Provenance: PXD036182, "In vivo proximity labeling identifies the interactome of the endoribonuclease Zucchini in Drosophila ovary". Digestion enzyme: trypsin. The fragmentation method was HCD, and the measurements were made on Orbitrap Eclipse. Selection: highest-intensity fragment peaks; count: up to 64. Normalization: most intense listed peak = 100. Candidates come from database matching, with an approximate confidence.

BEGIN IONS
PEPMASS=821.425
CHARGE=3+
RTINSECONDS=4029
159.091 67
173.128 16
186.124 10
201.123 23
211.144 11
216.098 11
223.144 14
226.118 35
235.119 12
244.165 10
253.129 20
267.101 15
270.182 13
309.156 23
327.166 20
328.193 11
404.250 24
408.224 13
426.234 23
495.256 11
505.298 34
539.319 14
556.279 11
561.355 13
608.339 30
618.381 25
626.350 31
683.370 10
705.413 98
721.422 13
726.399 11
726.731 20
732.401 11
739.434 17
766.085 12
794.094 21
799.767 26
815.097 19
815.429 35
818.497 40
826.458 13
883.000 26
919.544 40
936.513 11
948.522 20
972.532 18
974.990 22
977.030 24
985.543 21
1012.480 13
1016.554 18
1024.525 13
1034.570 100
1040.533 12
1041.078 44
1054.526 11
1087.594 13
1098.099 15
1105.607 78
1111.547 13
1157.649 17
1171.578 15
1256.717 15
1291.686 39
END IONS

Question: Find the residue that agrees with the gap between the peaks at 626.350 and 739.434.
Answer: Observed difference: 113.084. Matching residue: leucine or isoleucine (L/I). Residue mass: 113.084.

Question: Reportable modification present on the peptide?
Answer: Yes. On the peptide: carbamidomethylation on C12.

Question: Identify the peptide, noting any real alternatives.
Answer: LSPQTVLGSAGC(cam)WADTLSLTGSIK
How sure: 99%

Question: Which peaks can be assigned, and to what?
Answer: 404.250 y4 | 505.298 y5 +T | 618.381 y6 +L | 705.413 y7 +S | 818.497 y8 +L | 919.544 y9 +T | 1034.570 y10 +D | 1105.607 y11 +A | 1291.686 y12 +W | 201.123 b2 +LS | 426.234 b4 +PQ | 626.350 b6 +TV | 739.434 b7 +L | 1171.578 b12 | 1016.554 y10-H2O | 1087.594 y11-H2O | 408.224 b4-H2O | 608.339 b6-H2O | 721.422 b7-H2O | 936.513 b10-H2O | 173.128 a2 | 270.182 a3 | 216.098 internal GSA | 226.118 internal PQ | 309.156 internal PQT-H2O | 327.166 internal PQT | 539.319 internal PQTVL | 159.091 W immonium